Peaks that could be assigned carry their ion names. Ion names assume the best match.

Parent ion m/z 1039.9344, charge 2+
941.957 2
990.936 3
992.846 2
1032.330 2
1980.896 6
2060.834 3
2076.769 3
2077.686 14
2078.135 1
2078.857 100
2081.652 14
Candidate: unassigned

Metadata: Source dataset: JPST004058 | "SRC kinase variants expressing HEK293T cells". The analysed material came from Homo sapiens. Experimental condition: strain: HEK293T; material: cell lysate; extract: TiO2 phosphopeptide enrichment. Peptides were produced with trypsin as the protease.